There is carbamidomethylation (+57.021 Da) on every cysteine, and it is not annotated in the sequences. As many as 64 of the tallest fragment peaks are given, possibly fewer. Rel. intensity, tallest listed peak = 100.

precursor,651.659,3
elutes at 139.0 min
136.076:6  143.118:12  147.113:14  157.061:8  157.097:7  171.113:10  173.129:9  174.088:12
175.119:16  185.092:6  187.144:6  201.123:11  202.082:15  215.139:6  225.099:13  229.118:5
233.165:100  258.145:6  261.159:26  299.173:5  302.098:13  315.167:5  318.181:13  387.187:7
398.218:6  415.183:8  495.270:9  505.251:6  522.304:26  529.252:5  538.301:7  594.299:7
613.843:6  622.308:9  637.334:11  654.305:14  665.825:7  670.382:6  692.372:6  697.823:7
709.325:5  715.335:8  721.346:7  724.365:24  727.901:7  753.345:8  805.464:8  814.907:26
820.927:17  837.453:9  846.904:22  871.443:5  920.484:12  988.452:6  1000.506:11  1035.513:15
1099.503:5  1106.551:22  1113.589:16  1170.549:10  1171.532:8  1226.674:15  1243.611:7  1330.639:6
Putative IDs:
- FLGLQSHADM(+15.99)ISDSLFR 0.99
Molecular formula: C86H133N23O27S
Calculated mass: 1951.9462 Da
Cleavages seen: 11 of 16
Protein match: Isocitrate dehydrogenase [NAD] subunit, mitochondrial (idhg-1, Q20049)
Protein positions: 340-356
Taxon: Caenorhabditis elegans
Precursor neutral mass: 1951.955 Da
Stretches of unproven order: F1-L2, L4-Q5, D9-M10, S14-F16
Annotation:
mz,ion
175.119,y1
233.165,a2
261.159,b2
299.173,int. GLQ
318.181,b3
522.304,y4
622.308,y11-CH4SO²⁺
637.334,y5
654.305,y11²⁺
665.825,y12-CH4SO²⁺
697.823,y12²⁺
724.365,y6
753.345,y13-NH3²⁺
814.907,y15-CH4SO²⁺
837.453,y7
846.904,y15²⁺
920.484,y8-CH4SO
1035.513,y9-CH4SO
1099.503,y9
1106.551,y10-CH4SO
1170.549,y10
1243.611,y11-CH4SO
1330.639,y12-CH4SO
Likely co-fragmented peptide: NSLGEDILLNLRPDEEK/3 at m/z 652.34, with y1 147.113, b2 202.082, b3 315.167, y8 1000.506, y9 1113.589, y10 1226.674

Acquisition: Species in the dataset: Caenorhabditis elegans and Homo sapiens. The peptides come from proteins digested with trypsin. Instrument = Q Exactive HF; fragmentation = HCD.